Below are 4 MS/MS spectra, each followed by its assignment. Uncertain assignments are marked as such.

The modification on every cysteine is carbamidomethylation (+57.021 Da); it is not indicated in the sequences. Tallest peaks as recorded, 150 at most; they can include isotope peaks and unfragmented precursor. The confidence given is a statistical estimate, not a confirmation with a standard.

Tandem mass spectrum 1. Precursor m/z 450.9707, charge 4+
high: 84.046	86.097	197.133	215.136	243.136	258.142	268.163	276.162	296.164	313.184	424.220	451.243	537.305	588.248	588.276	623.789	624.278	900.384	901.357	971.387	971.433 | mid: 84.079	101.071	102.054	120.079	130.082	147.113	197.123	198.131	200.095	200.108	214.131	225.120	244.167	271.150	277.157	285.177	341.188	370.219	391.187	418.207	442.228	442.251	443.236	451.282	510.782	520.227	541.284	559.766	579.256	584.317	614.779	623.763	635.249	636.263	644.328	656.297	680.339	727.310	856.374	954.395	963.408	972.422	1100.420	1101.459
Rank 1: ELAQIAGRPTEDEDEK
Confidence: high
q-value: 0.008
Stretches of unproven order: E1-L2, A3-Q4, G7-E11
Ion assignments:
m/z 147.113: y1
m/z 276.162: y2
m/z 391.187: y3
m/z 520.227: y4
m/z 635.249: y5
m/z 588.276: y10²⁺
m/z 623.789: y11²⁺
m/z 680.339: y12²⁺
m/z 243.136: b2
m/z 442.228: b4
m/z 258.142: y2-H2O
m/z 1101.459: y9-NH3
m/z 579.256: y10-H2O²⁺
m/z 614.779: y11-H2O²⁺
m/z 225.120: b2-H2O
m/z 296.164: b3-H2O
m/z 424.220: b4-H2O
m/z 537.305: b5-H2O
m/z 510.782: b10-NH3²⁺
m/z 102.054: a1
m/z 215.136: a2
m/z 84.046: imm. E-H2O
m/z 86.097: imm. L/I
m/z 101.071: imm. Q

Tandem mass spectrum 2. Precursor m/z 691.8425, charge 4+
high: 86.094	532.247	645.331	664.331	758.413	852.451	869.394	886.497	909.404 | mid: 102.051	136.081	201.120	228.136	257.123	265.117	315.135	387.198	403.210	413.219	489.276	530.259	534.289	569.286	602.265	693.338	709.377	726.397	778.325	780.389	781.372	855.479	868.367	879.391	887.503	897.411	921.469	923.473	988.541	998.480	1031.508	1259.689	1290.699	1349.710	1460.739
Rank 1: YEPDSIYYLCLGIQQYLLENNR
Confidence: high
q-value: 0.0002
Stretches of unproven order: Y1-Y7, Y8-G12, I13-Q15, N20-R22
Ion assignments:
m/z 403.210: y3
m/z 532.247: y4
m/z 645.331: y5
m/z 758.413: y6
m/z 921.469: y7
m/z 1290.699: y10
m/z 868.367: b7
m/z 1031.508: y8-H2O
m/z 265.117: a2
m/z 86.094: imm. L/I

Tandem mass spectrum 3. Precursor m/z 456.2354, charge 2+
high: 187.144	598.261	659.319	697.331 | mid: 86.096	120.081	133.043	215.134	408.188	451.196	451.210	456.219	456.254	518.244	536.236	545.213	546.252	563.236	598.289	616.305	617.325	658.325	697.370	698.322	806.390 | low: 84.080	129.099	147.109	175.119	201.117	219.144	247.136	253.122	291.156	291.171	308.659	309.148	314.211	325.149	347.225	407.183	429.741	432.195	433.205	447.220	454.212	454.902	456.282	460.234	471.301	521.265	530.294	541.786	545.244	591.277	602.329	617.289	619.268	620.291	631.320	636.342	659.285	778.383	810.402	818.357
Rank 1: TLVFCSGK
Confidence: very high
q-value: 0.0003
Stretches of unproven order: S6-K8
Ion assignments:
m/z 291.171: y3
m/z 451.196: y4
m/z 598.261: y5
m/z 697.331: y6
m/z 810.402: y7
m/z 215.134: b2
m/z 314.211: b3
m/z 187.144: a2
m/z 84.080: imm. K-NH3
m/z 86.096: imm. L/I
m/z 120.081: imm. F
m/z 133.043: imm. C(cam)

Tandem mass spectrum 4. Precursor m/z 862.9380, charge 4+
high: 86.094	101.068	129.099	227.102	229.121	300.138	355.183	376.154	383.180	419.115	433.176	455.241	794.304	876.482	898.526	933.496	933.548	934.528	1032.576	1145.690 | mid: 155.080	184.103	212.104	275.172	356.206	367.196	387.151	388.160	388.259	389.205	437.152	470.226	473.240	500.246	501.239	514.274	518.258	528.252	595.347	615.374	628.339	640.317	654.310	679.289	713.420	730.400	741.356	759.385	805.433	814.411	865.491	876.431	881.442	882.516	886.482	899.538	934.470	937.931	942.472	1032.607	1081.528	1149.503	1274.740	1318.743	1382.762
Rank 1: FCEELDPEKPSDSLSASLGLQLVGPYDILAGK
Confidence: low
Ion assignments:
m/z 275.172: y3
m/z 388.259: y4
m/z 876.482: y8
m/z 933.496: y9
m/z 1032.576: y10
m/z 437.152: b3
m/z 794.304: b6
m/z 376.154: PYD internal
m/z 387.151: PSDS internal
m/z 433.176: GPYD internal
m/z 470.226: DPEK internal
m/z 654.310: PEKPSD internal
m/z 86.094: imm. L/I

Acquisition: Source organism: Homo sapiens. The sample was digested using trypsin. Instrument: TripleTOF 5600.